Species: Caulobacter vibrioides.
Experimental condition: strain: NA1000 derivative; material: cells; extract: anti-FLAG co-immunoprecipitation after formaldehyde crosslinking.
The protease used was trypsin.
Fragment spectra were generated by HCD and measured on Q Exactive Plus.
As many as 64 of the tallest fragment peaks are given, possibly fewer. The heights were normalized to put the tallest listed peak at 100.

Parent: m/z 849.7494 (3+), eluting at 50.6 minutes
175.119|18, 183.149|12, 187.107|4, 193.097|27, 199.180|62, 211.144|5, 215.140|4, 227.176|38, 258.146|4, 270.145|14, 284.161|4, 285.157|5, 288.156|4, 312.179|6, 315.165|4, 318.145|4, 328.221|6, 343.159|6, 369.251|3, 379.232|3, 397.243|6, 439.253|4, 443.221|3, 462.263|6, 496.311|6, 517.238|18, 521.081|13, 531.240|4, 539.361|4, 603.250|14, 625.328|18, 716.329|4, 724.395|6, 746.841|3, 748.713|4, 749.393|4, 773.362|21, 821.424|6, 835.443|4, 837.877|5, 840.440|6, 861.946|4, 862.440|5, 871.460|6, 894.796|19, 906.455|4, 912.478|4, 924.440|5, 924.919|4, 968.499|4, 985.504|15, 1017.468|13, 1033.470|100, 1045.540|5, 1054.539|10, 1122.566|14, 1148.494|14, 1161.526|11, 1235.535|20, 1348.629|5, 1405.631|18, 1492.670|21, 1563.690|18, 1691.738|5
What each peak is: 175.119 -> y_1+, 312.179 -> y_2+, 443.221 -> y_3+, 603.250 -> y_4+, 716.329 -> y_5+, 773.362 -> y_6+, 1033.470 -> y_8+, 517.238 -> y_8++, 1148.494 -> y_9+, 1235.535 -> y_10+, 1348.629 -> y_11+, 1405.631 -> y_12+, 1492.670 -> y_13+, 746.841 -> y_13++, 1563.690 -> y_14+, 1691.738 -> y_15+, 924.440 -> y_17++, 1017.468 -> y_19++, 227.176 -> b_2+, 328.221 -> b_3+, 837.877 -> y_15-NH3++, 397.243 -> b_4-H2O+, 496.311 -> b_5-H2O+, 199.180 -> a_2+, 187.107 -> int SV, 215.140 -> int LT, 258.146 -> int SVA, 270.145 -> int TSV-H2O, 285.157 -> int GVQ, 288.156 -> int TSV, 318.145 -> int PYG, 343.159 -> int VADG
Proposed sequence: LLTSVADGVQASGLSDPYGLC(+57.02)MHR
Confidence: near certain
Lower-ranked matches: none found
Modified residues: carbamidomethylation on C21
Calculated mass: 2546.2257 Da